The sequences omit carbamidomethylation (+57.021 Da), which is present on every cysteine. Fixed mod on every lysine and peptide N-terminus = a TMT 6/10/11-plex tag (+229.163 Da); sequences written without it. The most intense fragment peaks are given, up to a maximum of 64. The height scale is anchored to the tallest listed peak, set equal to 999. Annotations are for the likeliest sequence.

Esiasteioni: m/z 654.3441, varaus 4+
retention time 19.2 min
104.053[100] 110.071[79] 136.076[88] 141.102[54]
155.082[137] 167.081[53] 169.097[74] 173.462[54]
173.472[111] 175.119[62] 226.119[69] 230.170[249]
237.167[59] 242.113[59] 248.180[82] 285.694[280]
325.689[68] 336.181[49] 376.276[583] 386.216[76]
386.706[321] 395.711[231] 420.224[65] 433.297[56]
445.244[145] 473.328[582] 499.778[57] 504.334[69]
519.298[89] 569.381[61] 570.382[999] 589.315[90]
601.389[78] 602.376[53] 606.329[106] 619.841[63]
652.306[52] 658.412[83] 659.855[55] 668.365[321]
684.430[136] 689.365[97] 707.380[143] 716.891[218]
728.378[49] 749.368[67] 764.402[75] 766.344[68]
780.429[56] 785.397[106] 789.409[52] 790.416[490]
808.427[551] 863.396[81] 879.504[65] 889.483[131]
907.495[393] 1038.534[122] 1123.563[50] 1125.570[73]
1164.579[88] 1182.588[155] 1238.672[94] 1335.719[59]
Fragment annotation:
* 376.276 = y1+
* 473.328 = y2+
* 237.167 = y2++
* 570.382 = y3+
* 285.694 = y3++
* 684.430 = y4+
* 1238.672 = y10+
* 619.841 = y10++
* 1335.719 = y11+
* 668.365 = y11++
* 716.891 = y12++
* 519.298 = b3+
* 606.329 = b4+
* 707.380 = b5+
* 808.427 = b6+
* 907.495 = b7+
* 1038.534 = b8+
* 1125.570 = b9+
* 1182.588 = b10+
* 659.855 = y11-NH3++
* 689.365 = b5-H2O+
* 790.416 = b6-H2O+
* 889.483 = b7-H2O+
* 1164.579 = b10-H2O+
* 780.429 = a6+
* 879.504 = a7+
* 141.102 = int. PA-CO
* 155.082 = int. GP
* 169.097 = int. PA
* 226.119 = int. PAG
* 242.113 = int. SGP
* 420.224 = int. PPPAG
* 104.053 = imm(M)
* 230.170 = cleaved tag
Sequences that fit:
1. TSTSTTVMSGPPPAGSNQNPPK 99%
PTMs: only the fixed ones
Molecular formula: C105[13C]8H186N28[15N]2O38S
Calculated monoisotopic mass: 2613.3474 Da
Error: -0.0 ppm
Matched intensity: 73%
Cleavages seen: 14 of 21
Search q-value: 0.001
Protein match: Uncharacterized protein (CTHT_0011520, G0S0W9)
Protein positions: 560-581

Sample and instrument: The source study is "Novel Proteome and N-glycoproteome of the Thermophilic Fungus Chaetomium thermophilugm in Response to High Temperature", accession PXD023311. The sample derives from Thermochaetoides thermophila. Experimental condition: strain: CGMCC 3.17990; material: mycelium; medium: CCM medium; time: 3 days growth; temperature: 30, 50 and 55 °C mixed in one TMT set; fraction: 2. Proteolysis was carried out with trypsin. Instrument: Q Exactive Plus (fragmentation by HCD).